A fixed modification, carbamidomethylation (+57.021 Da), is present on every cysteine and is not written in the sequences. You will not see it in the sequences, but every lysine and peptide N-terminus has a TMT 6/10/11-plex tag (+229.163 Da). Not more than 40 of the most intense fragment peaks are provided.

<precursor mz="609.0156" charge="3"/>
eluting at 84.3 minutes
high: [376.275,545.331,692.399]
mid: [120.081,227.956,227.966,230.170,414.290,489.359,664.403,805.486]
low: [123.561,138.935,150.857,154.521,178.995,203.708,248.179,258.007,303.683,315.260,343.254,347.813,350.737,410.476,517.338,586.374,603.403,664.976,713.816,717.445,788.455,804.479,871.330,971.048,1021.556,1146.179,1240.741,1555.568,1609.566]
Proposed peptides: {"LAMFLTDSNNIK": "firm"}
Calculated mass: 1824.0221 Da
Precursor error: +1.6 ppm
Explained intensity: 76%
Bond coverage: 10 of 11
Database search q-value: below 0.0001
Observed mass: 1824.025 Da
Peak assignments: y1 = 376.275, y2 = 489.359, y3 = 603.403, y4 = 717.445, y5 = 804.479, b1 = 343.254, b2 = 414.290, b3 = 545.331, b4 = 692.399, b5 = 805.486, b7 = 1021.556, y3-NH3 = 586.374, a1 = 315.260, a3 = 517.338, a4 = 664.403, Imm-F = 120.081, cleaved tag = 230.170

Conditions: Biological source: Drosophila melanogaster. Conditions of this sample: material: embryos; time: 18-24 h after egg laying; extract: anti-HA immunoprecipitation; mixed conditions: BRWD3-HA IP and Oregon-R control IP, 3 replicates each. Peptides were produced with trypsin as the protease. Spectra were recorded on Orbitrap Fusion using HCD fragmentation.